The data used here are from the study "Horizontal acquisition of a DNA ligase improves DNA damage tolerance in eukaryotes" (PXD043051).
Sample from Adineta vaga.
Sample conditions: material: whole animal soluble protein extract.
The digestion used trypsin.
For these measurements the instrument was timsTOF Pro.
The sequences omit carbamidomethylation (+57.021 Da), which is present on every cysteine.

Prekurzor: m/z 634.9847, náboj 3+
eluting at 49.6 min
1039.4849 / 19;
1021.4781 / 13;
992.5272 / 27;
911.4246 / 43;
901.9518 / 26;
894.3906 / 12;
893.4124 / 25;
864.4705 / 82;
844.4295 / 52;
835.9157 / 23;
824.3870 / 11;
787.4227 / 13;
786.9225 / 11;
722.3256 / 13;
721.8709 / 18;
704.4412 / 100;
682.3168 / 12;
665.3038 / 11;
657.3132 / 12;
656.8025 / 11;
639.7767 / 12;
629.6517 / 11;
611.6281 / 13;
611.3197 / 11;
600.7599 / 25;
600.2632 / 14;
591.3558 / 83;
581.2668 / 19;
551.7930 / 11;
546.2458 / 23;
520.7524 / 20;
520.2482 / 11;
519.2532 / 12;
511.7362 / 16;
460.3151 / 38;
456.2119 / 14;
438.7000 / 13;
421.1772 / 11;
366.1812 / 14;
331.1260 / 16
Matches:
1) TNDLHTTQQCLMLLSK, probability 99%
Molecular formula: C79H135N23O27S2; Monoisotopic mass: 1901.9339 Da; Error: -0.9 ppm; Bond coverage: 9 of 15; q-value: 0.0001; Observed mass: 1901.932 Da
Explained peaks: 331.1260 is b3, 366.1812 is DLH internal, 456.2119 is b8++, 460.3151 is y4, 511.7362 is b9-NH3++, 520.2482 is b9++, 551.7930 is y9-H2O++, 581.2668 is b5, 591.3558 is y5, 600.2632 is b10++, 611.3197 is y10++, 656.8025 is b11++, 682.3168 is b6, 704.4412 is y6, 721.8709 is y12-NH3++, 722.3256 is b12++, 786.9225 is y13++, 787.4227 is y13++ 13C, 835.9157 is y14-NH3++, 844.4295 is y14++, 864.4705 is y7, 893.4124 is b8-H2O, 894.3906 is b8-NH3, 911.4246 is b8, 992.5272 is y8, 1021.4781 is b9-H2O, 1039.4849 is b9